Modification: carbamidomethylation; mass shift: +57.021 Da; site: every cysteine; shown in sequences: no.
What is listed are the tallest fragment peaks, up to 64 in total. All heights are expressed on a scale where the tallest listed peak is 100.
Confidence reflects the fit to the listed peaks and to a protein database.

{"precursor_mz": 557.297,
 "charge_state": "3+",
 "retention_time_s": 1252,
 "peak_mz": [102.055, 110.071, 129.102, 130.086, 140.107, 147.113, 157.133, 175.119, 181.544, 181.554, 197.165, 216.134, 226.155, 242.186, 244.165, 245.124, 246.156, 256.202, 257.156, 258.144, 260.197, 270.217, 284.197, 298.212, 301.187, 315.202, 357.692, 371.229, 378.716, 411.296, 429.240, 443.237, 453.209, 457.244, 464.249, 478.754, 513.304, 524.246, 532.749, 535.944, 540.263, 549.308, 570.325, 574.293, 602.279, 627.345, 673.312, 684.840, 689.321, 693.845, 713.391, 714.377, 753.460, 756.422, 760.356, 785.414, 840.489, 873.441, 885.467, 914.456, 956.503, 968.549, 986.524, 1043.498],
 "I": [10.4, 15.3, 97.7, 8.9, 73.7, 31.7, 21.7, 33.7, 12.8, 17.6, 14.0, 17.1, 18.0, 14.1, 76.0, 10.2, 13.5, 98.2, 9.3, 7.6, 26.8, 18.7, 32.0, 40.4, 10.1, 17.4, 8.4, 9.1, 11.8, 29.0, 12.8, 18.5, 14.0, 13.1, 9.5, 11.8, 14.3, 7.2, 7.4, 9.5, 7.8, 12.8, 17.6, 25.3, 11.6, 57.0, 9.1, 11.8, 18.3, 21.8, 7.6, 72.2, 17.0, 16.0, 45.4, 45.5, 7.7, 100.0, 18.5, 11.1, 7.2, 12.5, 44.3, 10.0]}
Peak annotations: y1 147.113, y2 244.165, y3 315.202, y5 513.304, y5^2 257.156, y6 570.325, y7 627.345, y8 714.377, y8^2 357.692, y9 785.414, y10 914.456, y11 1043.498, y14^2 693.845, b2 284.197, b3 371.229, b6 756.422, b6^2 378.716, b7 885.467, b7^2 443.237, b8 956.503, b8^2 478.754, y1-18 129.102, y1-17 130.086, y2-18 226.155, y14-18^2 684.840, a1 157.133, a2 256.202, internal SK 216.134, imm. E 102.055
Likeliest peptide: K(+56.03)VSKQEEASGGPTAPK, fairly confident
Calculated monoisotopic mass: 1668.8683 Da
Protein: Vasodilator-stimulated phosphoprotein (VASP, P50552)
Residues: 237-252

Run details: Organisms in this study: Escherichia coli and Homo sapiens. Conditions of this sample: strain: A549; material: cells; treatment: 4% formaldehyde fixation; dose: 1 mM labeling reagent; time: 30 min labeling; medium: Ham's F-12K with 10% FBS. Proteins were subjected to digestion with trypsin. The mass spectrometer used was Orbitrap Eclipse, with HCD as the fragmentation method.